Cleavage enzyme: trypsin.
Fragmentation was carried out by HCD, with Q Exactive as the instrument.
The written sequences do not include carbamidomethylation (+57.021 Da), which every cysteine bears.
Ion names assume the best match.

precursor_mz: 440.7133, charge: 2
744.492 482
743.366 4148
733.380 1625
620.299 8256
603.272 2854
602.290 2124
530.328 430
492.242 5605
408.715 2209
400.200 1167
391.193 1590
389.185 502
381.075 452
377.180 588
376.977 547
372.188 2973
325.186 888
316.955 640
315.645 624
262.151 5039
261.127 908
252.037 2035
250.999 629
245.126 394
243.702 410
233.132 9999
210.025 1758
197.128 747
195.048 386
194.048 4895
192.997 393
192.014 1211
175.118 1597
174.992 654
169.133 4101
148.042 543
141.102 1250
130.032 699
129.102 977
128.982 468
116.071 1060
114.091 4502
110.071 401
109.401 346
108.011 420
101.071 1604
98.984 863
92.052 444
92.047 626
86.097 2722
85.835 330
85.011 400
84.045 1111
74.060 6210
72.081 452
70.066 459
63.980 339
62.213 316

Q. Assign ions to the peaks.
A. 175.118 (y1 +R) | 262.151 (y2 +S) | 391.193 (y3 +E) | 492.242 (y4 +T) | 620.299 (y5 +Q) | 733.380 (y6 +L) | 261.127 (b2 +M(ox)L) | 389.185 (b3 +Q) | 245.126 (y2-NH3) | 602.290 (y5-H2O) | 603.272 (y5-NH3) | 197.128 (b2-CH4SO) | 325.186 (b3-CH4SO) | 233.132 (a2) | 408.715 (p-CH4SO^2) | 74.060 (imm(T)) | 84.045 (imm(E-H2O)) | 86.097 (imm(L/I)) | 101.071 (imm(Q))

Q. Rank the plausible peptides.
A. M(ox)LQTESR (99%)

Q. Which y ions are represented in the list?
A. y1, y2, y3, y4, y5 and y6.